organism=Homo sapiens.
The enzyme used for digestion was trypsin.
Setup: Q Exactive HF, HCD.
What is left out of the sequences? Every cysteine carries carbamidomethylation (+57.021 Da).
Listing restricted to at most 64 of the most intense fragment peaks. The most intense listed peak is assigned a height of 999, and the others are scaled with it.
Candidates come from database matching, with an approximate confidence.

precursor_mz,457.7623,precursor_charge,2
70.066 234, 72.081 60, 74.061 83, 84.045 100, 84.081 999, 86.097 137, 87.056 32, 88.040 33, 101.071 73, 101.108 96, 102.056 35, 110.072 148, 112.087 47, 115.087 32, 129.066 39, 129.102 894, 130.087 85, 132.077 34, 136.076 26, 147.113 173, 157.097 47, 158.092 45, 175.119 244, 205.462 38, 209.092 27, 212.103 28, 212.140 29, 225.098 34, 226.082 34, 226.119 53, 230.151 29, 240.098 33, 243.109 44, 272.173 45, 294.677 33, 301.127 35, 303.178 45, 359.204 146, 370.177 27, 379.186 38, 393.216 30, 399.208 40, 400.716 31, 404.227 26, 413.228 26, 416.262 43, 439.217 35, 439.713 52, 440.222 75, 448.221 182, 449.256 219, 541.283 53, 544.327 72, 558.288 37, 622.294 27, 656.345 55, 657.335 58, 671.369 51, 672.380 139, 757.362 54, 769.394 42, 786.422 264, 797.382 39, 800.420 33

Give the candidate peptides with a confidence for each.
1. KNQQLQR | almost certain

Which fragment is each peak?
  84.045 imm Q-NH3
  84.081 imm K-NH3
  86.097 imm L/I
  87.056 imm N
  101.071 imm Q
  101.108 a_1+
  112.087 imm R-NH3
  158.092 y_1-NH3+
  175.119 y_1+
  226.119 b_2-NH3+
  303.178 y_2+
  416.262 y_3+
  544.327 y_4+
  672.380 y_5+
  769.394 y_6-NH3+
  786.422 y_6+

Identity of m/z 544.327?
m/z 544.327: y_4+, the last 4 residues (QLQR), charge 1+.

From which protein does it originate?
Translation initiation factor eIF2B subunit epsilon (EIF2B5, Q13144), residues 699 to 705.

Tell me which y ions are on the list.
y1, y2, y3, y4, y5 and y6.